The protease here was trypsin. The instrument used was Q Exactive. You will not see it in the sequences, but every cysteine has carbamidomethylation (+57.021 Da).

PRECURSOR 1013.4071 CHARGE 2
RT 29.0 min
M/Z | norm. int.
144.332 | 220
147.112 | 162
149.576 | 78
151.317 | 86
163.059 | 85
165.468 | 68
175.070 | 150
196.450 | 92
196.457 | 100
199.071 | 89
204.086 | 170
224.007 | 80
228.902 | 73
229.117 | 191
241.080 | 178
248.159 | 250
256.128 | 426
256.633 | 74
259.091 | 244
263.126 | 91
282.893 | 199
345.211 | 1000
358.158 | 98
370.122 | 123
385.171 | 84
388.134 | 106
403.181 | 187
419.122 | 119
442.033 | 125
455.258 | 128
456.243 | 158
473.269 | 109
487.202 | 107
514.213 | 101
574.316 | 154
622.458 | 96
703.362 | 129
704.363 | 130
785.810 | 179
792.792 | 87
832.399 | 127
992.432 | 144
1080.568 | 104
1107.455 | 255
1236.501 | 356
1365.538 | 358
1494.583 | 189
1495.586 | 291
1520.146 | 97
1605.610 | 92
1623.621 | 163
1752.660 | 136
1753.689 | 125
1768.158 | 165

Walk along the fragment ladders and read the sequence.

Converting the precursor at m/z 1013.4071 (2+) to neutral mass gives 2024.800 Da.

y ions in order from the C-terminus, measured from water plus a proton (19.018):
y1 147.112: +128.094 = K
y2 248.159: +101.047 = T
y3 345.211: +97.052 = P
y4 473.269: +128.058 = Q
y5 574.316: +101.047 = T
y6 703.362: +129.046 = E
y7 832.399: +129.037 = E
y8 992.432: +160.033 = C(+57.02)
y9 1107.455: +115.023 = D
y10 1236.501: +129.046 = E
y11 1365.538: +129.037 = E
y12 1494.583: +129.045 = E
y13 1623.621: +129.038 = E
y14 1752.660: +129.039 = E
Whole peptide (MH+) minus the last y ion: 273.15 = an unresolved gap

The b series is read from the N-terminus and starts from a proton (1.007):
b2 175.070: +174.063 = a gap consistent with S + S
b4 403.181: +228.111 = possibly D + L/I, or E + V, or M + P (order not shown)

From b 175.070, y 1752.660 and the neutral mass: 99.08 = V

Result: (174.063 Da)VEEEEEDCEETQPTK, incomplete where a mass is shown.

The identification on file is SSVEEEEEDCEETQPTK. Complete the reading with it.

174.063 = SS (calculated 174.064)
The whole peptide comes to 2024.800 Da, against 2024.800 measured.

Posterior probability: 99%
Fragment matches: 147.112 = y1+ | 175.070 = b2+ | 229.117 = internal VE | 241.080 = internal EE-H2O | 248.159 = y2+ | 256.128 = b3-H2O+ | 259.091 = internal EE | 345.211 = y3+ | 358.158 = internal VEE | 370.122 = internal EEE-H2O | 385.171 = b4-H2O+ | 388.134 = internal EEE | 403.181 = b4+ | 419.122 = internal CEE | 455.258 = y4-H2O+ | 456.243 = y4-NH3+ | 473.269 = y4+ | 487.202 = internal VEEE | 514.213 = b5-H2O+ | 574.316 = y5+ | 703.362 = y6+ | 832.399 = y7+ | 992.432 = y8+ | 1107.455 = y9+ | 1236.501 = y10+ | 1365.538 = y11+ | 1494.583 = y12+ | 1495.586 = y12+ isotope | 1605.610 = y13-H2O+ | 1623.621 = y13+ | 1752.660 = y14+